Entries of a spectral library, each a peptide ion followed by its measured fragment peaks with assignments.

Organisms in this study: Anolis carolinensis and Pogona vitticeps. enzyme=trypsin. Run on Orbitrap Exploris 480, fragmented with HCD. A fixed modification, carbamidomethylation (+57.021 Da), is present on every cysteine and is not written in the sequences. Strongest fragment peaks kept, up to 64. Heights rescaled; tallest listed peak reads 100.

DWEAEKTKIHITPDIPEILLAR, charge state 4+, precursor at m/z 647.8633
406.257/100 [y7++]
832.921/87 [b14++]
585.410/81 [y5]
811.509/79 [y7]
472.326/72 [y4]
889.465/71 [b15++]
714.451/56 [y6]
227.104/49 [PE internal]
359.242/43 [y3]
1002.510/31 [b17++]
726.877/26 [b12++]
302.116/25 [b2]
199.108/25 [TP internal]
274.119/23 [a2]
875.465/21
431.159/19 [b3]
175.120/18 [y1]
880.450/18 [b15-H2O++]
129.103/18
397.251/16 [y7-H2O++]
620.317/12
226.113/12
246.156/12 [y2]
676.361/12 [b11++]
213.088/12 [PD internal]
226.084/11
406.196/11
717.876/10 [b12-H2O++]
110.071/10 [Imm-H]
340.187/10 [IPE internal]
1276.672/8
775.910/8 [b13++ M+1]
1785.108/8
696.447/8 [y6-H2O]
1083.542/8 [b9-H2O]
502.192/8 [b4]
1352.747/8
805.456/7
1101.561/7 [b9]
839.487/7
297.168/7
782.382/7
775.404/6 [b13++]
232.452/6
227.222/6
251.149/6 [IH internal]
127.122/6
171.111/6
Assignment confidence: almost certain

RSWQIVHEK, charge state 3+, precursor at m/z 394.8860
201.617/100
558.281/97 [b4]
413.216/93 [y3]
512.284/91 [y4]
130.066/85
447.252/81
267.110/76
129.103/75 [y1-H2O]
110.072/74 [Imm-H]
430.220/71 [b3]
276.156/66 [y2]
134.994/63
175.120/54
127.087/51
136.990/45
226.111/43
375.200/43
147.114/42 [y1]
488.286/40
237.136/40
648.307/38
159.093/38 [Imm-W]
246.157/36
625.370/34 [y5]
155.082/33
736.402/32 [y6-NH3]
226.086/31
432.230/28
671.367/27 [b5]
197.129/27
653.329/26
258.147/25 [y2-H2O]
366.175/24
115.087/24
136.076/22
561.334/22
651.324/21
455.220/21
643.370/20 [a5]
243.135/20
256.646/20 [y4++]
130.087/20 [y1-NH3]
740.384/19
402.225/19 [a3]
690.368/19
370.251/19
530.281/18
652.318/18
448.250/17
193.113/17
215.616/17 [b3++]
372.759/17
640.343/16
249.102/16
143.081/16
185.091/15
Assignment confidence: almost certain

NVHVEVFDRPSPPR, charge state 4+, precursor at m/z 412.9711
486.259/100 [y8++]
120.081/39 [Imm-F]
355.211/29 [y6++]
649.850/19 [y11++]
535.793/18 [y9++]
110.072/13 [Imm-H]
317.126/13
553.311/11 [y5]
545.236/10
292.141/9
479.253/8 [y12+++]
600.812/7 [y10++ M+1]
600.313/7 [y10++]
654.836/7
503.225/7
520.254/6
324.508/6 [y8+++]
237.137/6 [VH internal]
416.197/6
175.119/6 [y1]
272.171/6 [y2]
579.289/6 [b5]
247.121/5
515.939/5
391.214/5
482.583/4
515.607/4
369.226/4 [y3]
346.189/4
186.125/4 [a2]
603.289/4
226.090/4
591.812/4
602.299/4
226.115/3
219.124/3
220.110/3
255.113/3
525.278/3
419.202/3 [FDR internal]
136.076/3
255.145/3 [y2-NH3]
229.118/3 [VE internal]
402.178/3
661.666/3
325.691/3
606.259/3
272.138/3 [DR internal]
1191.189/3
127.716/3
177.756/3
Assignment confidence: almost certain